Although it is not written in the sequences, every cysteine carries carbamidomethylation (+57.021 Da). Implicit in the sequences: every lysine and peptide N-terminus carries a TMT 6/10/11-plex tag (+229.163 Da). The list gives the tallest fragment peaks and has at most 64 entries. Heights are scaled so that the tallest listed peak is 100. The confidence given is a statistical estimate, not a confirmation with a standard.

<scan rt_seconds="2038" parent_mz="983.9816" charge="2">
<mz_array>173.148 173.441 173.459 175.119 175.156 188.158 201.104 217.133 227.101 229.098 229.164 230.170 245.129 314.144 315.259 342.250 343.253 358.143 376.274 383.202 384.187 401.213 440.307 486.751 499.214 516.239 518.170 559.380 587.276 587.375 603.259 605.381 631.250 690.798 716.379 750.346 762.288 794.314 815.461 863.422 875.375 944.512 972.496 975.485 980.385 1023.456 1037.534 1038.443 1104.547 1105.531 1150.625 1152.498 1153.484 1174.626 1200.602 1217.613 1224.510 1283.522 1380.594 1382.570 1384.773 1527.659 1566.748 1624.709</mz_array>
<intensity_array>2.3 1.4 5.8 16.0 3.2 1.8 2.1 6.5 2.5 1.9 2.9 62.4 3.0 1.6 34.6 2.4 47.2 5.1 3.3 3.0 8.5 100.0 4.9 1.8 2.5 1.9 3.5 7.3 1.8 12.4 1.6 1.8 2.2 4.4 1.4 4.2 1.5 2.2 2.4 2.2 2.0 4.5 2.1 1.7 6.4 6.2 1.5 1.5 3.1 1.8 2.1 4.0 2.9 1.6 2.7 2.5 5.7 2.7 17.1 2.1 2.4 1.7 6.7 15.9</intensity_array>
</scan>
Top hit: LPFPMECLYADPER
Estimated probability: 0.99
Alternative assignments: none
Formula: C86[13C]4H136N19[15N]O25S2; Precursor mass error: -2.3 ppm; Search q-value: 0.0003; Observed mass: 1965.949 Da; Order taken from the database: P12-E13
Fragment matches: 175.12 y1; 401.21 y3; 516.24 y4; 587.28 y5; 750.35 y6; 863.42 y7; 1023.46 y8; 1152.50 y9; 1283.52 y10; 1380.59 y11; 690.80 y11++; 1527.66 y12; 1624.71 y13; 343.25 b1; 440.31 b2; 587.38 b3; 815.46 b5; 944.51 b6; 1104.55 b7; 1217.61 b8; 1566.75 b11; 383.20 y3-H2O; 384.19 y3-NH3; 499.21 y4-NH3; 315.26 a1; 559.38 a3; 201.10 internal-PM-CO; 217.13 internal-PF-CO; 227.10 internal-PE; 229.10 internal-PM; 245.13 internal-PF; 358.14 internal-PME; 518.17 internal-PMEC; 762.29 internal-PFPMEC; 794.31 internal-PMECLY; 230.17 cleaved tag

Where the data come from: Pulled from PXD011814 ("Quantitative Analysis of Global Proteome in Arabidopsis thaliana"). Taxonomy: Arabidopsis thaliana. Sample conditions: material: seedling. Digestion was done with trypsin. Mass spectrometer: Q Exactive. Fragmentation method: HCD.